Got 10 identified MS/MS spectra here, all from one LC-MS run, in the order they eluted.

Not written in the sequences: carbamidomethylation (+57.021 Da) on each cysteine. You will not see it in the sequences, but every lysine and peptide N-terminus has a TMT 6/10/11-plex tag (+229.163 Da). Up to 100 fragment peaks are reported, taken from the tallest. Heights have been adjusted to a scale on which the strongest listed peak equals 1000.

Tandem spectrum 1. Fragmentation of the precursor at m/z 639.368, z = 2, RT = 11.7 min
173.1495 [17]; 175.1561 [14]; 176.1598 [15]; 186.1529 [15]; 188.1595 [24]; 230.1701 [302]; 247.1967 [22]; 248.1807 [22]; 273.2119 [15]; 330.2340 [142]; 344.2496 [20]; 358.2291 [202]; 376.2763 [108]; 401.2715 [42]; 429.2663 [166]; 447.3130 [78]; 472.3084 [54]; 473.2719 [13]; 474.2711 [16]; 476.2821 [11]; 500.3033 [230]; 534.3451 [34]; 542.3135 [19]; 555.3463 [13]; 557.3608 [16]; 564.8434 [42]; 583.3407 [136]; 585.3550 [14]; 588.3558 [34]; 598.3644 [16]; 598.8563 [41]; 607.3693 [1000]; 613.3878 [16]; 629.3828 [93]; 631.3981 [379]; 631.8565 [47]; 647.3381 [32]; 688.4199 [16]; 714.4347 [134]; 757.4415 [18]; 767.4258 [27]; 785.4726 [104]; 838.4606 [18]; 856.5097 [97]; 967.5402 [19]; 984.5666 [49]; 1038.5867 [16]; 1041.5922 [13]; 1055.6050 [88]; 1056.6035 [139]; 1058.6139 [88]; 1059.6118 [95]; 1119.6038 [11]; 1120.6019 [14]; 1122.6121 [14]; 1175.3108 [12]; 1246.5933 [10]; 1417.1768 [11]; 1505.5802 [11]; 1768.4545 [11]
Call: QAAM[Oxidation]PSAK (confident)
Chemical formula: C49[13C]8H98N12[15N]2O16S
Backbone bonds with an ion: 7 of 7
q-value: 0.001
Peak assignments:
607.3693  parent-64^2+
631.3981  y4
230.1701  cleaved tag
500.3033  b3
358.2291  b1
429.2663  b2
330.2340  a1
583.3407  b4-64
714.4347  y5-64
376.2763  y1
785.4726  y6-64
856.5097  y7-64
447.3130  y2
472.3084  a3
401.2715  a2
534.3451  y3
647.3381  b4
767.4258  b6-64
838.4606  b7-64
613.3878  y4-18

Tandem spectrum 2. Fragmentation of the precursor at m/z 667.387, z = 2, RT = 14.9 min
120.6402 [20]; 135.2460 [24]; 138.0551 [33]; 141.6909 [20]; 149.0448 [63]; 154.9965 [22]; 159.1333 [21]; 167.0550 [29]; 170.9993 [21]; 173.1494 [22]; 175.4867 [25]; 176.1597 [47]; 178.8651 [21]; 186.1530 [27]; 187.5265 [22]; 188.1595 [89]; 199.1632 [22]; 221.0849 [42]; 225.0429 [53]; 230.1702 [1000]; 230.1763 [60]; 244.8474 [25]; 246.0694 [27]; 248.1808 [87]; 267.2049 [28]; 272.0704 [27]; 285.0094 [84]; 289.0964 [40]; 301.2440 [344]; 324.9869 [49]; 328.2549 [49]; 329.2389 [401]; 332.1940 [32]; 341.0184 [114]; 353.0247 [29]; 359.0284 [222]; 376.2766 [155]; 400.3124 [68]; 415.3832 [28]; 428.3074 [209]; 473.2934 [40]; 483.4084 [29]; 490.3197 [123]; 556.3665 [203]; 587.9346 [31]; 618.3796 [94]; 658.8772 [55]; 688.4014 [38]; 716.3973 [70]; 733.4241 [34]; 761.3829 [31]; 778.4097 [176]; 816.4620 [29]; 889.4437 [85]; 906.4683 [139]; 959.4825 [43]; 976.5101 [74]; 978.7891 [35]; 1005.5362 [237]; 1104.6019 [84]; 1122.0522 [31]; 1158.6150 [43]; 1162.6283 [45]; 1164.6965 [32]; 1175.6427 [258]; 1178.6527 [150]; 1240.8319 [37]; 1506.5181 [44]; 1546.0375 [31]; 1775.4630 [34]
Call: VVQCQNK (confident)
Chemical formula: C51[13C]8H102N14[15N]2O16S
Backbone bonds with an ion: 6 of 6
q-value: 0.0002
Taxon: Rattus norvegicus
Peak assignments:
230.1702  cleaved tag
329.2389  b1
301.2440  a1
1005.5362  y6
428.3074  b2
556.3665  b3
778.4097  y4
376.2766  y1
906.4683  y5
490.3197  y2
618.3796  y3
889.4437  y5-17
716.3973  b4
400.3124  a2
658.8772  parent-17^2+
473.2934  y2-17
289.0964  int. QC
688.4014  a4
761.3829  y4-17

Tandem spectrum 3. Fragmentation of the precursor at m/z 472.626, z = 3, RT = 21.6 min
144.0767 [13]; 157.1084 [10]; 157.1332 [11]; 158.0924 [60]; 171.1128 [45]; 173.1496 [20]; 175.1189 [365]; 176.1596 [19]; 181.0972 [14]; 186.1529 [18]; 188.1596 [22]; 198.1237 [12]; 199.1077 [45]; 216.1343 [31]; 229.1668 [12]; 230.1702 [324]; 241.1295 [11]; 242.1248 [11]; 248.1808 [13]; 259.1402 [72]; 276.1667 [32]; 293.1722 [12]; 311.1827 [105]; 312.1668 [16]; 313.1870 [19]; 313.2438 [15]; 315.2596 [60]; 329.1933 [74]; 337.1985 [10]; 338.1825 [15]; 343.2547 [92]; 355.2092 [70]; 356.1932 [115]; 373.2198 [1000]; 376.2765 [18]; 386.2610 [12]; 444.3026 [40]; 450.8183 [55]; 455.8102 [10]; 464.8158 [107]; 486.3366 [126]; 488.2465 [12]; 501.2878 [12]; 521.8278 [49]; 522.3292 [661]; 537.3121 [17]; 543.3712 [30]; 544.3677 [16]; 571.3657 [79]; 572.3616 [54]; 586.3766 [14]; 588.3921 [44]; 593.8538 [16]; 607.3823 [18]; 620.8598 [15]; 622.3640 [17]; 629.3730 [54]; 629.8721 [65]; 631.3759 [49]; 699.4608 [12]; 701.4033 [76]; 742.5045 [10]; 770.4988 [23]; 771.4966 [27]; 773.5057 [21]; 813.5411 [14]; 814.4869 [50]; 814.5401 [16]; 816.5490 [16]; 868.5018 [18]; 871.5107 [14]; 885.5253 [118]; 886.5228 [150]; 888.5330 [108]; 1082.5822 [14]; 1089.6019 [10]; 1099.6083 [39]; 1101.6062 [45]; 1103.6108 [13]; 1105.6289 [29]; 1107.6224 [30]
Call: LEVKDPTR (confident)
Chemical formula: C57[13C]8H112N14[15N]2O18
Backbone bonds with an ion: 6 of 7
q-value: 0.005
Taxon: Rattus norvegicus
Peak assignments:
373.2198  y3
522.3292  b5^2+
175.1189  y1
230.1702  cleaved tag
356.1932  y3-17
464.8158  b4^2+
343.2547  b1
571.3657  b3
701.4033  int. EVKD
259.1402  y2-17
355.2092  y3-18
315.2596  a1
158.0924  y1-17
572.3616  int. VKD
171.1128  int. PT-28
199.1077  int. PT
444.3026  a2
276.1667  y2
543.3712  a3
537.3121  y7^2+
586.3766  int. EVK
181.0972  int. PT-18
488.2465  y4
157.1084  y1-18
455.8102  b4-18^2+

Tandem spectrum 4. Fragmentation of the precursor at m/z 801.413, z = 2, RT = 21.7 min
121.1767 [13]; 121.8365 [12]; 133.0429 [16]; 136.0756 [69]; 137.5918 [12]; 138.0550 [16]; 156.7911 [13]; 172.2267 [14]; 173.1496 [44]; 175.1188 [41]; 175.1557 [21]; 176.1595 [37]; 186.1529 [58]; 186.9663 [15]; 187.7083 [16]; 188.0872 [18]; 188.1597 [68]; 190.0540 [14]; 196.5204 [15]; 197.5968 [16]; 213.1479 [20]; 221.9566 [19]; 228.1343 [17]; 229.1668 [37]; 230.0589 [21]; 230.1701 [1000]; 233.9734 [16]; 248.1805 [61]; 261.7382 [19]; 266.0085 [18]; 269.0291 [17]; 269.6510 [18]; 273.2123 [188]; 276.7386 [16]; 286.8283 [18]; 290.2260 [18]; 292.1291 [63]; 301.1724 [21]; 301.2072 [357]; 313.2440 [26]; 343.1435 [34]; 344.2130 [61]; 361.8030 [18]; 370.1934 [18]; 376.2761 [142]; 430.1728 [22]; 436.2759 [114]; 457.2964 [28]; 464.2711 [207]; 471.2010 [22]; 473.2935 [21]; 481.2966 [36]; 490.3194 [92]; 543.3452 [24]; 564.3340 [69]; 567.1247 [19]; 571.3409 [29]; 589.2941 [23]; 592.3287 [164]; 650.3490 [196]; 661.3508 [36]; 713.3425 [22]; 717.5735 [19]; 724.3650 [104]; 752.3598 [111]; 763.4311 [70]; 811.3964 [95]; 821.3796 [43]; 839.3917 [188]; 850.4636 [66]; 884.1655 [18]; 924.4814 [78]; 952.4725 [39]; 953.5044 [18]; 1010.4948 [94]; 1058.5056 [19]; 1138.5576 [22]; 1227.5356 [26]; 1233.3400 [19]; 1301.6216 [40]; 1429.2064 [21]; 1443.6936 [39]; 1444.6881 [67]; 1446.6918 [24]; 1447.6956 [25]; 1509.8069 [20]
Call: AYQCSICNK (confident)
Chemical formula: C62[13C]8H114N16[15N]2O20S2
Backbone bonds with an ion: 8 of 8
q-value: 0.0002
Taxon: Rattus norvegicus
Peak assignments:
230.1701  cleaved tag
301.2072  b1
464.2711  b2
650.3490  y3
839.3917  b5
273.2123  a1
592.3287  b3
376.2761  y1
436.2759  a2
752.3598  b4
724.3650  a4
811.3964  a5
1010.4948  y6
490.3194  y2
924.4814  a6
763.4311  y4
136.0756  Imm-Y
564.3340  a3
850.4636  y5
292.1291  int. YQ
821.3796  b5-18
1301.6216  y8
952.4725  b6
1138.5576  y7
473.2935  y2-17
133.0429  Imm-C(cam)

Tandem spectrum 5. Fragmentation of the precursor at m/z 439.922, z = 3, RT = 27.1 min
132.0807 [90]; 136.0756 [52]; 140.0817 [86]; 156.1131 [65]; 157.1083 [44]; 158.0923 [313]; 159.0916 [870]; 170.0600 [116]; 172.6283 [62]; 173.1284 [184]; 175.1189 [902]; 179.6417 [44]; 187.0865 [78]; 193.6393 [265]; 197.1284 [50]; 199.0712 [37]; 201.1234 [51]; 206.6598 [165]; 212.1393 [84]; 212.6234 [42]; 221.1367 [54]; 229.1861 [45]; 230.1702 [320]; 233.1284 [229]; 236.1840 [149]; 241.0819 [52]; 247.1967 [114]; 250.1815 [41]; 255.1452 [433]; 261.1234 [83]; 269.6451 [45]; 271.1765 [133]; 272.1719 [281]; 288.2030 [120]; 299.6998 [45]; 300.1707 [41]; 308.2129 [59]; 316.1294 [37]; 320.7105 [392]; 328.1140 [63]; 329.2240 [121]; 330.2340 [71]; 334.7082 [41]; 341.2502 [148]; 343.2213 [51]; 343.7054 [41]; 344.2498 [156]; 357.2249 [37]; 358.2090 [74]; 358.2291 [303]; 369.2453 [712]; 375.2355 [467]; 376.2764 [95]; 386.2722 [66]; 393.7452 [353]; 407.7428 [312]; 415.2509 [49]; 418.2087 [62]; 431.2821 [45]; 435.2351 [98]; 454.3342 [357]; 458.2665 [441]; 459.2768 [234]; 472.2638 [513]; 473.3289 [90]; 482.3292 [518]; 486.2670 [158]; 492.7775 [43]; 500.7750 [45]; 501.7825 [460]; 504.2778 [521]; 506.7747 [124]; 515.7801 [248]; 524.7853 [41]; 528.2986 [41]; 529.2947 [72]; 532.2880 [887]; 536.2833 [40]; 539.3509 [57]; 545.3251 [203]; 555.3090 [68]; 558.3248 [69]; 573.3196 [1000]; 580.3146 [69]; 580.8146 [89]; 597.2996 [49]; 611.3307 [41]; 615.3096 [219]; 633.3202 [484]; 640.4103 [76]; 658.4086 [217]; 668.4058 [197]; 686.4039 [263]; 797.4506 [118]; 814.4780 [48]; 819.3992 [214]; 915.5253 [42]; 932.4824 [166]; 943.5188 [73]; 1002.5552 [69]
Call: RLWEESLR (confident)
Chemical formula: C56[13C]4H97N16[15N]O16
Backbone bonds with an ion: 7 of 7
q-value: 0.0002
Taxon: Rattus norvegicus
Peak assignments:
175.1189  y1
159.0916  Imm-W
504.2778  y4
482.3292  b2-17
472.2638  b5^2+
633.3202  y5
375.2355  y3
230.1702  cleaved tag
158.0923  y1-17
407.7428  b4^2+
193.6393  b1^2+
515.7801  b6^2+
615.3096  y5-18
819.3992  y6
668.4058  b3-17
932.4824  y7
486.2670  y4-18
271.1765  y2-17
506.7747  b6-18^2+
288.2030  y2
797.4506  b4-17
358.2090  y3-17
943.5188  b5
386.2722  b1
343.2213  b3^2+
814.4780  b4
157.1083  y1-18
915.5253  a5
334.7082  b3-17^2+
250.1815  b2^2+
357.2249  y3-18

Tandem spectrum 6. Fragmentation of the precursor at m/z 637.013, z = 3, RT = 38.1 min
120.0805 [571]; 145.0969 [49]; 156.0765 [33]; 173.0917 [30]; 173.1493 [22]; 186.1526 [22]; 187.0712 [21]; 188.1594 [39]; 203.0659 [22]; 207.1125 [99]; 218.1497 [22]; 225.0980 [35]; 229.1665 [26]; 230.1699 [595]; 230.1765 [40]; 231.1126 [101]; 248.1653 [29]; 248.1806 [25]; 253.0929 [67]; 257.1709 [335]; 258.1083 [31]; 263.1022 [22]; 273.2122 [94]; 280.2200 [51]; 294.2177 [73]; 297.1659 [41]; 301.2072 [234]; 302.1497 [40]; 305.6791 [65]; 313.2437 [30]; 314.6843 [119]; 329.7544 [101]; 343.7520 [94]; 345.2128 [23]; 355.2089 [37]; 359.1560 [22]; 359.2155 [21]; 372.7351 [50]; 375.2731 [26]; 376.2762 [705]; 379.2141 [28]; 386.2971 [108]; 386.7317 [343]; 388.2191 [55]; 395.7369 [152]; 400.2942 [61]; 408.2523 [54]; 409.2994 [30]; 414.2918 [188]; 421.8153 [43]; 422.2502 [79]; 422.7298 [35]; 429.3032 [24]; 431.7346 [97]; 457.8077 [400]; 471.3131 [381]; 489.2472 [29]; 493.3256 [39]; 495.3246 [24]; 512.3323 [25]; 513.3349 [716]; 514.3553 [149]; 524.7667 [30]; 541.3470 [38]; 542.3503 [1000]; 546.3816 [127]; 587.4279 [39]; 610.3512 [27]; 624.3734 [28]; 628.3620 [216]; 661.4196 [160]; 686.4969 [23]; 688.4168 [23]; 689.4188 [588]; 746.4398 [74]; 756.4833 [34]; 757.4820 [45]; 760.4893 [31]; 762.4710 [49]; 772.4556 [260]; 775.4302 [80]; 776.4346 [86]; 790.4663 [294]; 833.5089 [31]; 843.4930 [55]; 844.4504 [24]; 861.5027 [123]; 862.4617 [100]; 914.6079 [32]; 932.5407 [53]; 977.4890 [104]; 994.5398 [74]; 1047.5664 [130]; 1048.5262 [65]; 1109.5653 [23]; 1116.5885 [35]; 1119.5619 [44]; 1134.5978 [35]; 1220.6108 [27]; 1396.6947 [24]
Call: AIGAFTAADSFDHK (confident)
Chemical formula: C81[13C]8H135N19[15N]2O25
Backbone bonds with an ion: 13 of 13
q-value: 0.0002
Taxon: Rattus norvegicus
Peak assignments:
542.3503  b4
513.3349  y2
376.2762  y1
230.1699  cleaved tag
689.4188  b5
120.0805  Imm-F
471.3131  b3
257.1709  y2^2+
790.4663  b6
772.4556  b6-18
301.2072  b1
628.3620  y3
414.2918  b2
661.4196  a5
514.3553  a4
1047.5664  b9
861.5027  b7
314.6843  y3^2+
386.2971  a2
977.4890  y6
862.4617  y5
431.7346  y5^2+
273.2122  a1
775.4302  y4
253.0929  int. DH
1048.5262  y7
305.6791  y3-18^2+
388.2191  y4^2+
843.4930  b7-18
932.5407  b8
762.4710  a6
145.0969  int. TA-28
1119.5619  y8
225.0980  int. DH-28
422.7298  y5-18^2+
1116.5885  b10-18
1134.5978  b10
833.5089  a7
258.1083  int. AAD
524.7667  y7^2+
173.0917  int. TA
489.2472  y6^2+
379.2141  y4-18^2+
610.3512  y3-18
1220.6108  y9
844.4504  y5-18
495.3246  y2-18
1396.6947  b12
203.0659  int. DS
263.1022  int. FD
359.1560  int. TAAD
187.0712  int. AD

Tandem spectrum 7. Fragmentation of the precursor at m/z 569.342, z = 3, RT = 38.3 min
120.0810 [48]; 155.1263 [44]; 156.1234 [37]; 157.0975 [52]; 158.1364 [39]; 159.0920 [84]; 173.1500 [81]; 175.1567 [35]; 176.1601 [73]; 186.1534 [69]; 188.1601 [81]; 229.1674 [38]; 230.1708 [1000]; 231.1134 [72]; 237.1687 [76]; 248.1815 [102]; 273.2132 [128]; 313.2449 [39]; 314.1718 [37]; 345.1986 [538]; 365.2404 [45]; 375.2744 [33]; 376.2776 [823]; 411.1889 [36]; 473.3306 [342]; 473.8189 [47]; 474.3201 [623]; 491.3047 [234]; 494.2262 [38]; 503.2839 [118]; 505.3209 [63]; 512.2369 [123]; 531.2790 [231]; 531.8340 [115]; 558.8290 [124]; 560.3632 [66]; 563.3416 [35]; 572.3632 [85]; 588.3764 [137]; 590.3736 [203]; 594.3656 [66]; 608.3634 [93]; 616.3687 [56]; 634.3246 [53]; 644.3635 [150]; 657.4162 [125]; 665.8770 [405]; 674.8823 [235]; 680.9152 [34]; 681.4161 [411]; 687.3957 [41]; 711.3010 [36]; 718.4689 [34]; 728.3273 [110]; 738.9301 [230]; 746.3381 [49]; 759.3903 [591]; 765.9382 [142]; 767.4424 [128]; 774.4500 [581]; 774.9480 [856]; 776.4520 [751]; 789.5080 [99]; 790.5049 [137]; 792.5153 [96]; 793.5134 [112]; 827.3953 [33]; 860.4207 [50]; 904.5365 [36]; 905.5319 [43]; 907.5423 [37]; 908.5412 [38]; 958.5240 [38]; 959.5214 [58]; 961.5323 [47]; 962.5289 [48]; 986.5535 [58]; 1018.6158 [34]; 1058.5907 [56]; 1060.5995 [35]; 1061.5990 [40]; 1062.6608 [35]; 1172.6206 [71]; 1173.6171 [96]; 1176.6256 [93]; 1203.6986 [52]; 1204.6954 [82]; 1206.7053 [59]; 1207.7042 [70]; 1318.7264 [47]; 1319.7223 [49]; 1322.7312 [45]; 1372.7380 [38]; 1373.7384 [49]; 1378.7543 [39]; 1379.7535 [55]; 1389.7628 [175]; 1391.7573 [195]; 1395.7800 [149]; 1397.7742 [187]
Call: DWLDKVDK (confident)
Chemical formula: C70[13C]12H131N14[15N]3O21
Backbone bonds with an ion: 7 of 7
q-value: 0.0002
Taxon: Rattus norvegicus
Peak assignments:
230.1708  cleaved tag
376.2776  y1
474.3201  y4^2+
759.3903  b4
345.1986  b1
681.4161  y7^2+
665.8770  b7^2+
491.3047  y2
531.2790  b2
590.3736  y3
644.3635  b3
588.3764  y6^2+
558.8290  b5^2+
503.2839  a2
531.8340  y5^2+
608.3634  b6^2+
572.3632  y3-18
159.0920  Imm-W
616.3687  a3
687.3957  int. DKVD
1062.6608  y5
563.3416  parent-18^3+

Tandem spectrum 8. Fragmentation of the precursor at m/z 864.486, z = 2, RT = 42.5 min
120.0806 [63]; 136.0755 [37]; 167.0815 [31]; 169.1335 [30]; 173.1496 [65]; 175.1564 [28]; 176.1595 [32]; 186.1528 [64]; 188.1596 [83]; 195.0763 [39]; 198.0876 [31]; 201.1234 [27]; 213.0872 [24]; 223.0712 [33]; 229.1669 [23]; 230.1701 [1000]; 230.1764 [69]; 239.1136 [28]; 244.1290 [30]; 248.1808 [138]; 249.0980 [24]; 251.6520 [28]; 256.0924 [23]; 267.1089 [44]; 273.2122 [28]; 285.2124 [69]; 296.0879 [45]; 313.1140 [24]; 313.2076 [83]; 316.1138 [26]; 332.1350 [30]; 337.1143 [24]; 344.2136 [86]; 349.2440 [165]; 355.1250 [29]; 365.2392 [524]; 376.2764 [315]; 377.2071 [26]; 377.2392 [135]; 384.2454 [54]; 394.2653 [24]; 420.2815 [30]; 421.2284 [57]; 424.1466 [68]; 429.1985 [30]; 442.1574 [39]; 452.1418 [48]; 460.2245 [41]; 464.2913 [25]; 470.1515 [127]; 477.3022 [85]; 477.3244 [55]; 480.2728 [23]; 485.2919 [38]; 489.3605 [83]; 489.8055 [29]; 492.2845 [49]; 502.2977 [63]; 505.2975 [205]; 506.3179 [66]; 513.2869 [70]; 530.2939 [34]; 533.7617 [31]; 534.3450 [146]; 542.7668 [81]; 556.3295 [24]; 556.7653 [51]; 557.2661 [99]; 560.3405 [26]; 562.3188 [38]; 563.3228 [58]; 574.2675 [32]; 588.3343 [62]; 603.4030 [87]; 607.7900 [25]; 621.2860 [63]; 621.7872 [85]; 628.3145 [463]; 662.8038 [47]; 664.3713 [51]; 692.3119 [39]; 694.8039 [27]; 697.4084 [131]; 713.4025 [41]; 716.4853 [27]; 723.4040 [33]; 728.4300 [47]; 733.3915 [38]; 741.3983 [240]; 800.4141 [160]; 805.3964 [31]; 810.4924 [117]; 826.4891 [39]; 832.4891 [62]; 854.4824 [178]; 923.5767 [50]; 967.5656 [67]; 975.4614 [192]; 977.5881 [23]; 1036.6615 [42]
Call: M[Oxidation]AEDLILYGTK (probable)
Chemical formula: C72[13C]8H132N14[15N]2O23S
Backbone bonds with an ion: 8 of 10
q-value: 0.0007
Taxon: Rattus norvegicus
Peak assignments:
230.1701  cleaved tag
628.3145  b4-64
376.2764  y1
741.3983  b5-64
854.4824  b6-64
534.3450  y3
697.4084  y4
810.4924  y5
513.2869  b3-64
967.5656  b7-64
832.4891  parent-64^2+
477.3244  y2
384.2454  b2-64
923.5767  y6
1036.6615  y7
692.3119  b4
136.0755  Imm-Y
805.3964  b5
377.2071  b1

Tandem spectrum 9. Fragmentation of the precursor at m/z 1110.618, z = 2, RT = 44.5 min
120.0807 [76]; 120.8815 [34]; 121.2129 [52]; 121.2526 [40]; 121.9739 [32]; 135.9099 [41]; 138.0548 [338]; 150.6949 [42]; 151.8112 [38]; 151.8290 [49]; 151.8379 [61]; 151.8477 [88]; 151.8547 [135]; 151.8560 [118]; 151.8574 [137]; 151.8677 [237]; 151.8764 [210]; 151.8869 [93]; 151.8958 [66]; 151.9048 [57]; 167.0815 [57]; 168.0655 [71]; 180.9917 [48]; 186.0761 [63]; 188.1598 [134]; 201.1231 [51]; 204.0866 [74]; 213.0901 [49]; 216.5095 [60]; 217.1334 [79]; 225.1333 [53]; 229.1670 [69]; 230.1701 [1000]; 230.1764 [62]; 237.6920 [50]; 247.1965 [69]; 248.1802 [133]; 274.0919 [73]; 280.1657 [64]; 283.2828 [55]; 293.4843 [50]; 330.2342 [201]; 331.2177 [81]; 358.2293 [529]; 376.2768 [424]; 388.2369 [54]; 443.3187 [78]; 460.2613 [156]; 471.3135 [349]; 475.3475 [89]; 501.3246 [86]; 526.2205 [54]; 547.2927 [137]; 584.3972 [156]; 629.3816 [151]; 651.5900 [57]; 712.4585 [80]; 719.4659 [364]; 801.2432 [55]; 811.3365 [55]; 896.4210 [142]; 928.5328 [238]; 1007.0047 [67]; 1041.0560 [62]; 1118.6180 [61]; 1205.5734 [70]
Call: QLLQTDVSQGSDPFVK (confident)
Chemical formula: C93[13C]8H164N22[15N]2O31
Backbone bonds with an ion: 8 of 15
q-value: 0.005
Taxon: Rattus norvegicus
Peak assignments:
230.1701  cleaved tag
358.2293  b1
376.2768  y1
719.4659  y4
471.3135  b2
928.5328  b6
330.2342  a1
584.3972  b3
475.3475  y2
712.4585  b4
443.3187  a2
120.0807  Imm-F

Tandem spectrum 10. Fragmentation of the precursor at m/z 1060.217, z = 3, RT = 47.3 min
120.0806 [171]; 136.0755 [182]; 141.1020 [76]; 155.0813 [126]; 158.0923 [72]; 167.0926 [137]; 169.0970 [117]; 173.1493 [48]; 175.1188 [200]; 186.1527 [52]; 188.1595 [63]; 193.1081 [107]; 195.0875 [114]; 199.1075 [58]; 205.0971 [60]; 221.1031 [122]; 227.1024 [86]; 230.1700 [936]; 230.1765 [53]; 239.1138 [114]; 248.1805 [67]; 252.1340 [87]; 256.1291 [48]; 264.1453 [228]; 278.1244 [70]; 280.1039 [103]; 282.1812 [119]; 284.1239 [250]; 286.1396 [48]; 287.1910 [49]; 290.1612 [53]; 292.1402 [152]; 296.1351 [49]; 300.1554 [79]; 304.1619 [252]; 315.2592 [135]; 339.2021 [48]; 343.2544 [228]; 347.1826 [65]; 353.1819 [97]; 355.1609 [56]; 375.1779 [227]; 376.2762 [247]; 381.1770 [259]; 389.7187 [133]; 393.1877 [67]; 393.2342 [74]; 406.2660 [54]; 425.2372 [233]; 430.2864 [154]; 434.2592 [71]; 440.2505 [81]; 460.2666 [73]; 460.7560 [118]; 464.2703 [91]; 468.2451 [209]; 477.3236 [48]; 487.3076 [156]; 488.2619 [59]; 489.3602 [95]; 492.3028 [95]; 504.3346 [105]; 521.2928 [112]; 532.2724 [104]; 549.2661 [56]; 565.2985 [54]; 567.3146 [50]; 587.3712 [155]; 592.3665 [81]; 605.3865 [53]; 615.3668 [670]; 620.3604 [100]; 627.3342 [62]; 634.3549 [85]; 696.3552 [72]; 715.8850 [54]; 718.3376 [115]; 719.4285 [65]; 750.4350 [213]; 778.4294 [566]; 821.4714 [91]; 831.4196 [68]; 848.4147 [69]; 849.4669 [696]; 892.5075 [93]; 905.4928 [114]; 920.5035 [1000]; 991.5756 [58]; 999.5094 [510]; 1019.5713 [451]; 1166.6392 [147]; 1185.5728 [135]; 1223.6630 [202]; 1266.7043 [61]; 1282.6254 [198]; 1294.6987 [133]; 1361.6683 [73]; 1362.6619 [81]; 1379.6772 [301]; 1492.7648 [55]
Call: LSGQYAAVFGAPGHTLPPGEPALGEVEER (confident)
Chemical formula: C140[13C]4H221N36[15N]O44
Backbone bonds with an ion: 21 of 28
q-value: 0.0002
Peak assignments:
920.5035  b7
230.1700  cleaved tag
849.4669  b6
615.3668  b4
778.4294  b5
999.5094  y9
1019.5713  b8
1379.6772  y13
381.1770  int. PPGE
304.1619  y2
284.1239  int. PGE
343.2544  b1
750.4350  a5
468.2451  int. PALGE
1223.6630  b10
175.1188  y1
1282.6254  y12
136.0755  Imm-Y
120.0806  Imm-F
487.3076  b3
587.3712  a4
430.2864  b2
292.1402  int. PGH
1166.6392  b9
167.0926  int. GH-28
1185.5728  y11
315.2592  a1
1294.6987  b11
155.0813  int. PG
221.1031  int. HT-18
282.1812  int. PAL
169.0970  int. AP
718.3376  y6
239.1138  int. HT
195.0875  int. GH
532.2724  y4
892.5075  a7
821.4714  a6
252.1340  int. PPG
227.1024  int. EP
1362.6619  y13-17
300.1554  int. LGE
141.1020  int. AP-28
1361.6683  y13-18
158.0923  y1-17
278.1244  int. GHT-18
831.4196  y7
393.1877  int. PGHT
1266.7043  a11
205.0971  int. FG
199.1075  int. EP-28
991.5756  a8
355.1609  int. GEPA
549.2661  int. PPGEPA
1492.7648  y14
565.2985  int. PGEPAL
567.3146  int. PALGEV
296.1351  int. GHT
286.1396  int. GEV
339.2021  int. PALG

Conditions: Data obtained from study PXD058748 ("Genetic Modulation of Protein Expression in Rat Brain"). Material from Rattus norvegicus was analysed. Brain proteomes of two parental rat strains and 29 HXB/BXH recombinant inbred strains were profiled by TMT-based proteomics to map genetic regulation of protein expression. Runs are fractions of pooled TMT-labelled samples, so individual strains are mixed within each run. Digestion of the proteins employed trypsin. The instrument in this experiment was Orbitrap Fusion; ions were fragmented by HCD.